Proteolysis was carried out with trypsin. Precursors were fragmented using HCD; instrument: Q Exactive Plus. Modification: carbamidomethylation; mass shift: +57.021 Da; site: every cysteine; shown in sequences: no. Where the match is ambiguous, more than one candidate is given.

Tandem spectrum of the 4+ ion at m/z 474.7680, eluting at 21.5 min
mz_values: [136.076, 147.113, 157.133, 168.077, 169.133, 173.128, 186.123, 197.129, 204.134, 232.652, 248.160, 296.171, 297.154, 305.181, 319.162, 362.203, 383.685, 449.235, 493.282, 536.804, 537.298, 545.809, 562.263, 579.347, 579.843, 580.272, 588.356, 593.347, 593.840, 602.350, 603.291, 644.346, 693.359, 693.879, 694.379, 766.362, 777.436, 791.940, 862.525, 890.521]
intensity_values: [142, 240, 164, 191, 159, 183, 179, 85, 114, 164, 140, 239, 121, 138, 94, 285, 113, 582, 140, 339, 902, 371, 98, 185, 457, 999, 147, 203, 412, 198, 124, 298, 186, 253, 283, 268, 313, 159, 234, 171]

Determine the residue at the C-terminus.
Lysine, K.

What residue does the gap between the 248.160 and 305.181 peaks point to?
With a residue mass of 57.021, glycine (G) matches the gap of 57.021.

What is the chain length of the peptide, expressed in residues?
Peptide length = 19 residues.

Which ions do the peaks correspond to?
147.113 -> y1+ +K; 248.160 -> y2+ +T; 305.181 -> y3+ +G; 362.203 -> y4+ +G; 449.235 -> y5+ +S; 580.272 -> y6+ +M; 693.359 -> y7+ +I; 644.346 -> y13++; 693.879 -> y14++ +V; 791.940 -> y16++ +PV; 545.809 -> b11++; 602.350 -> b12++ +I; 562.263 -> y6-H2O+; 168.077 -> b2-H2O+; 296.171 -> b3-H2O+; 297.154 -> b3-NH3+; 536.804 -> b11-H2O++; 537.298 -> b11-NH3++; 593.347 -> b12-H2O++; 593.840 -> b12-NH3++; 169.133 -> internal PV-CO; 186.123 -> internal GK; 197.129 -> internal PV; 694.379 -> y14++ isotope

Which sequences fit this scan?
QGKPVVGRPGNIIMSGGTK - 0.99

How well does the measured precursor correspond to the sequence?
Computed m/z 474.7676, giving +0.9 ppm error.

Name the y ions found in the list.
y1, y2, y3, y4, y5, y6, y7, y13, y14 and y16.

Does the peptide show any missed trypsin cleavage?
No.